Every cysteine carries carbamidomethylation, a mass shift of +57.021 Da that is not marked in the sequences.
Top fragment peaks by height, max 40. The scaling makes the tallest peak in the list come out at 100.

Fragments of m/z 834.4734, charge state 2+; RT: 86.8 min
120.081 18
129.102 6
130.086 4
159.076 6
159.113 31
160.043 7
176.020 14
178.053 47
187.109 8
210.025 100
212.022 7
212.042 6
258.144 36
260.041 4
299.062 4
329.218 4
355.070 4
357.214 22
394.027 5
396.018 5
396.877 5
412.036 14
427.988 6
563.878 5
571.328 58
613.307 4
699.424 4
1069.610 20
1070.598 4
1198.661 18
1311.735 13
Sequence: TGVVIEGDVVKPPVMK 90%
PTMs: none
Calculated monoisotopic mass: 1666.9328 Da
Matched intensity: 39%
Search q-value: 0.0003
Fragment ions: 129.102 -> y1-H2O; 130.086 -> y1-NH3; 159.076 -> b2; 258.144 -> b3; 329.218 -> a4; 357.214 -> b4; 571.328 -> y5; 699.424 -> y6; 1069.610 -> y10; 1198.661 -> y11; 1311.735 -> y12

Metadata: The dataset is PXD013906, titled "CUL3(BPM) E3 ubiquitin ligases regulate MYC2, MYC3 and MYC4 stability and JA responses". Taxonomy: Arabidopsis thaliana. Conditions of this sample: material: seedlings; genotype: 35S:GFP-BPM6 overexpression; extract: co-immunoprecipitation. Peptides were produced with trypsin as the protease. The experiment used Q Exactive as its mass spectrometer.